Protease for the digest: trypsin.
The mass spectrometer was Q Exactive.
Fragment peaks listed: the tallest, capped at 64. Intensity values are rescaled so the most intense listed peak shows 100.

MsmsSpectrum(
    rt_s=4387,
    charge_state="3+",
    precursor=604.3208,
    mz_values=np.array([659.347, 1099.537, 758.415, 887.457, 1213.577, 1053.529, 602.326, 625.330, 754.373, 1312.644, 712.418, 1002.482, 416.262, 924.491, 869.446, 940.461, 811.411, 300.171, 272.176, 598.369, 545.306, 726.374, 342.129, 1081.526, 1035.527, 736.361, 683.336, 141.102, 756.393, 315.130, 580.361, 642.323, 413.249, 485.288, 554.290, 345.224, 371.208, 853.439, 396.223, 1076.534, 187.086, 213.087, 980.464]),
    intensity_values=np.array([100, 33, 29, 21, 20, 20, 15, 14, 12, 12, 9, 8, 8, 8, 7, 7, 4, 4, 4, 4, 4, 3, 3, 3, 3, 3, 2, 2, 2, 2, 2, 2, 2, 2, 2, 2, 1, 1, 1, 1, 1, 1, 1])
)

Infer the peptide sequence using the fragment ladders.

The neutral mass of the precursor (m/z 604.3208, 3+) is 1809.941 Da.

y ions read from the C-terminal end; the starting point is water plus a proton (19.018):
y? 345.224: +326.206 = residues not identified by this step
y? 416.262: +71.038 = A
y? 545.306: +129.044 = E
y? 602.326: +57.020 = G
y? 659.347: +57.021 = G
y? 758.415: +99.068 = V
y? 887.457: +129.042 = E
y? 1002.482: +115.025 = D
y? 1099.537: +97.055 = P
y? 1213.577: +114.040 = N
y? 1312.644: +99.067 = V
Last y ion to MH+: 498.30 = residues not identified by this step

From a start of one proton (1.007), the b ions read from the N-terminal end:
b2 300.171: +299.164 = a gap (could be L/I + W, in either order)
b3 371.208: +71.037 = A
b5 598.369: +227.161 = a gap (could be K + V, in either order)
b6 712.418: +114.049 = N
b8 924.491: +212.073 = a gap (could be D + P, in either order)
b9 1053.529: +129.038 = E

From b 371.208, y 1312.644 and the neutral mass: 128.10 = K

Sequence with mass gaps: (299.164 Da)AKVNPDEVGGEA(326.206 Da).

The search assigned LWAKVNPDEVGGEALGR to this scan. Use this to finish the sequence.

299.164: LW, 299.163 by calculation
326.206: LGR, 326.207 by calculation
Whole peptide: calculated 1809.937 Da, measured 1809.941.

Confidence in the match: firm
Identified fragments:
- 213.087: PD internal
- 272.176: a2
- 300.171: b2
- 315.130: GGEA internal
- 342.129: PDE internal
- 345.224: y3
- 371.208: b3
- 413.249: AKVN internal
- 416.262: y4
- 485.288: WAKV internal
- 545.306: y5
- 580.361: b5-H2O
- 598.369: b5
- 602.326: y6
- 642.323: y7-NH3
- 659.347: y7
- 712.418: b6
- 756.393: y15++
- 758.415: y8
- 869.446: y9-H2O
- 887.457: y9
- 924.491: b8
- 1002.482: y10
- 1035.527: b9-H2O
- 1053.529: b9
- 1081.526: y11-H2O
- 1099.537: y11
- 1213.577: y12
- 1312.644: y13